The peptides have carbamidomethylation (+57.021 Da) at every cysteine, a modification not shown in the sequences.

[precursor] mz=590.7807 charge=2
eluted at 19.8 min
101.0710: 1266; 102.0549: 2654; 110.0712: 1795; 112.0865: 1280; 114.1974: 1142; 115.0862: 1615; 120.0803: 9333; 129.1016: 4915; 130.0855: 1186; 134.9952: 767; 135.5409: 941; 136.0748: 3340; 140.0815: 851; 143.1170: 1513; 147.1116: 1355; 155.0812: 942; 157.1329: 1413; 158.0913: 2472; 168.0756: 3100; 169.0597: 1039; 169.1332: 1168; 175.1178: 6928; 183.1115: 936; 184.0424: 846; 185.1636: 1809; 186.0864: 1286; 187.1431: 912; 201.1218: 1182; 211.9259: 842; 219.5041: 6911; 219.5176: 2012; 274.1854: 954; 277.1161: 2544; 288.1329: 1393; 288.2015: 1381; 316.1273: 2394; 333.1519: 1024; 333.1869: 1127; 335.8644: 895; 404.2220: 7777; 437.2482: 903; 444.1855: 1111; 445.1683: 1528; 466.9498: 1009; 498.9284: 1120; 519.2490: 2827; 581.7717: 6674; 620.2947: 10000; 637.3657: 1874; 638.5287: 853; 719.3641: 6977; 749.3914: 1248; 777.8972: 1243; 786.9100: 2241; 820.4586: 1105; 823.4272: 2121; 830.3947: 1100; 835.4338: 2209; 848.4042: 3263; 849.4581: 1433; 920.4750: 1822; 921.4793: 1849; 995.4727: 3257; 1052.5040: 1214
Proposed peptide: QGFEVTDASAR
ID confidence: 90%
Lower-ranked matches: -
Modified residues: none | Formula: C49H77N15O19 | Monoisotopic mass: 1179.5520 Da | Bond coverage: 9 of 10 | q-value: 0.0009
Annotation: 101.0710 -> a1, 102.0549 -> imm. E, 112.0865 -> imm. R-NH3, 120.0803 -> imm. F, 158.0913 -> a2, 168.0756 -> b2-H2O, 169.0597 -> b2-NH3, 175.1178 -> y1, 183.1115 -> internal VT-H2O, 186.0864 -> b2, 201.1218 -> internal VT, 277.1161 -> internal FE, 316.1273 -> b3-NH3, 333.1519 -> b3, 333.1869 -> y3, 404.2220 -> y4, 444.1855 -> b4-H2O, 445.1683 -> b4-NH3, 519.2490 -> y5, 581.7717 -> precursor-H2O++, 620.2947 -> y6, 719.3641 -> y7, 830.3947 -> y8-H2O, 848.4042 -> y8, 995.4727 -> y9, 1052.5040 -> y10
Further peaks fit a co-eluting peptide: VPPRTAPEPGETVYVR (3+, m/z 589.99): 274.1854 -> y2, 437.2482 -> y3, 637.3657 -> y5, 823.4272 -> y7, 920.4750 -> y8

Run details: Sample details: organism: Homo sapiens; material: ancient dental calculus; protein fraction: insoluble (GuHCl). Proteins were cut into peptides with trypsin.